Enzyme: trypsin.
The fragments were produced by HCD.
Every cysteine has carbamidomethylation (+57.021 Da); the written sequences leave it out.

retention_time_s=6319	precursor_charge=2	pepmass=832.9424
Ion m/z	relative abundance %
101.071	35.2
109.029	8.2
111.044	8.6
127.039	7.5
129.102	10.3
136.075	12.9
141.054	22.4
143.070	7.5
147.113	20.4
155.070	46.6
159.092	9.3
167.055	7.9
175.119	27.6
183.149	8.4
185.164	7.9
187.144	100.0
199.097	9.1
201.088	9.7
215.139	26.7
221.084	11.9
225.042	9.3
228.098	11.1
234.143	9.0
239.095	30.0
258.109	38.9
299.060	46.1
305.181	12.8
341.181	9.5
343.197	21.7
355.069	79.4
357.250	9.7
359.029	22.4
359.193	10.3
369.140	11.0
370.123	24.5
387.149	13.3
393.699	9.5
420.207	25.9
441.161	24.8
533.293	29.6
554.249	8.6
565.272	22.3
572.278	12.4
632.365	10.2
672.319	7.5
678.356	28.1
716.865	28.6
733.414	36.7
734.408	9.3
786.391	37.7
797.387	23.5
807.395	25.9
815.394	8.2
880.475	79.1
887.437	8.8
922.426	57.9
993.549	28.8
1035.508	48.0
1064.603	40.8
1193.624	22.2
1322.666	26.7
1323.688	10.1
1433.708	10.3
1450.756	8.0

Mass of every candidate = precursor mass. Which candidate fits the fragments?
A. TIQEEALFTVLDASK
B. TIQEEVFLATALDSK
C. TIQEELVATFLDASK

Which one? A, TIQEEALFTVLDASK. Number of matched b and y ions: 16 for A, 9 for B and 11 for C.

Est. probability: 0.99
Ions assigned:
101.071 immonium Q
129.102 y1-H2O
147.113 y1
187.144 a2
215.139 b2
234.143 y2
305.181 y3
343.197 b3
369.140 internal QEE-H2O
387.149 internal QEE
420.207 y4
533.293 y5
632.365 y6
672.319 b6
716.865 y13-H2O^2
733.414 y7
880.475 y8
993.549 y9
1064.603 y10
1193.624 y11
1322.666 y12
1433.708 y13-NH3
1450.756 y13